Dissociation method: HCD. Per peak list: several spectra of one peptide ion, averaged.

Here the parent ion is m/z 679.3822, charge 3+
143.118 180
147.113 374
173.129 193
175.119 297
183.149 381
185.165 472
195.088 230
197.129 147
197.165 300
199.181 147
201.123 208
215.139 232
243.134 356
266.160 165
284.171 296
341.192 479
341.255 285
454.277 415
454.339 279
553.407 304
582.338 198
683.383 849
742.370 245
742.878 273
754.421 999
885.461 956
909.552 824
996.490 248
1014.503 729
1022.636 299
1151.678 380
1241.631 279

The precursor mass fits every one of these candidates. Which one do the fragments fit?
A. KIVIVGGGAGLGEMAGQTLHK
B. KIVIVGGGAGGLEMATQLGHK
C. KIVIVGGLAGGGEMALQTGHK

KIVIVGGGAGGLEMATQLGHK, labeled B.

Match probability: 99%
Interpreted peaks: 147.113: y1, 284.171: y2, 341.192: y3, 454.277: y4, 582.338: y5, 683.383: y6, 754.421: y7, 885.461: y8, 1014.503: y9, 1241.631: y12, 742.370: y16++, 341.255: b3, 454.339: b4, 553.407: b5, 909.552: b11, 1022.636: b12, 1151.678: b13, 266.160: y2-H2O, 996.490: y9-H2O, 195.088: int. GH, 215.139: int. LE-CO, 243.134: int. LE, 742.878: y16++ isotope